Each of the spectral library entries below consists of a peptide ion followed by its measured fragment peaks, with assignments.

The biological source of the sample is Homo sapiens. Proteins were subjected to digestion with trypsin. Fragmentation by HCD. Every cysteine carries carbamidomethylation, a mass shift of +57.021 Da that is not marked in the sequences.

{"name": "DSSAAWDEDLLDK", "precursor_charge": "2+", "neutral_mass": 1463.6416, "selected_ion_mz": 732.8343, "msms": {"143.119": 0.09, "147.114": [0.07, "y1"], "159.078": [0.07, "internal-SA"], "175.073": [0.08, "a2"], "203.068": [0.14, "b2"], "212.104": [0.06, "internal-SAA-18"], "230.115": [0.06, "internal-SAA"], "254.079": 0.14, "262.142": [0.20, "y2"], "272.090": [0.41, "b3-18"], "290.101": [0.12, "b3"], "325.118": 0.06, "343.128": [0.48, "b4-18"], "361.138": [0.24, "b4"], "375.228": [0.11, "y3"], "414.166": [0.19, "b5-18"], "432.177": [0.47, "b5"], "471.215": 0.11, "480.228": 0.07, "502.215": 0.07, "537.251": 0.25, "601.290": 0.09, "618.256": [0.12, "b6"], "622.798": [0.09, "y11-18^2+"], "636.322": 0.12, "724.330": 0.06, "728.020": 0.12, "749.402": 0.10, "847.412": [0.59, "y7"], "862.495": 0.10, "907.438": 0.15, "971.956": 0.08, "992.501": 0.08, "993.504": 0.09, "1011.971": 0.08, "1015.472": 0.30, "1033.492": [1.00, "y8"], "1104.532": [0.64, "y9"], "1175.567": [0.19, "y10"], "1262.601": [0.07, "y11"]}}
Estimated confidence: confident

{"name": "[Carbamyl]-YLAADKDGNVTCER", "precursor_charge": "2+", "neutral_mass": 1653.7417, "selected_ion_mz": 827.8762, "msms": {"129.103": 0.33, "136.076": [0.49, "immonium Y"], "175.119": [0.29, "y1"], "179.082": [0.62, "a1"], "185.129": [0.11, "internal-LA"], "207.077": [1.00, "b1"], "226.119": 0.21, "244.130": [0.15, "internal-DK"], "249.160": 0.32, "258.109": [0.08, "internal-AAD"], "275.139": 0.10, "277.155": 0.26, "297.156": 0.09, "304.164": [0.07, "y2"], "320.161": [0.87, "b2"], "348.194": 0.14, "371.193": [0.08, "internal-LAAD"], "374.171": 0.11, "391.198": [0.30, "b3"], "447.166": [0.07, "y3-17"], "464.194": [0.13, "y3"], "528.315": 0.08, "529.319": 0.15, "539.752": [0.21, "y9^2+"], "565.241": [0.31, "y4"], "572.306": 0.20, "597.265": [0.11, "y10^2+"], "632.784": [0.13, "y11^2+"], "664.311": [0.13, "y5"], "668.303": [0.26, "y12^2+"], "724.846": [0.15, "y13^2+"], "778.353": [0.09, "y6"], "806.378": 0.21, "819.365": [0.07, "p-17^2+"], "835.375": [0.94, "y7"], "950.403": [0.74, "y8"], "1078.498": [0.46, "y9"], "1193.527": [0.42, "y10"], "1264.563": [0.40, "y11"], "1335.601": [0.36, "y12"]}}
Estimated confidence: confident

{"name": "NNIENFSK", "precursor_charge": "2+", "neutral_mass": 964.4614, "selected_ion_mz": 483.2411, "msms": {"111.045": 0.20, "120.082": [0.50, "immonium F"], "122.082": 0.41, "129.056": 0.23, "129.103": [0.29, "y1-18"], "136.077": 0.26, "147.114": [0.22, "y1"], "175.121": 0.20, "183.115": 0.17, "184.074": 0.20, "193.098": 0.13, "201.125": 0.35, "212.068": [0.32, "b2-17"], "213.995": 0.23, "229.095": [0.33, "b2"], "229.120": 0.29, "234.147": [0.14, "y2"], "235.147": 0.15, "274.017": 0.15, "280.132": 0.17, "284.012": 0.83, "325.153": [0.14, "b3-17"], "342.181": [0.16, "b3"], "350.982": 0.14, "408.821": 0.15, "419.229": 0.17, "426.829": 0.26, "444.843": 0.18, "453.979": 1.00, "464.813": 0.16, "495.260": [0.32, "y4"], "531.295": 0.28, "590.294": 0.42, "606.293": [0.29, "y5-18"], "624.301": [0.70, "y5"], "625.313": 0.21, "632.342": 0.15, "703.379": 0.14, "737.368": 0.92, "852.394": 0.56}}
Estimated confidence: confident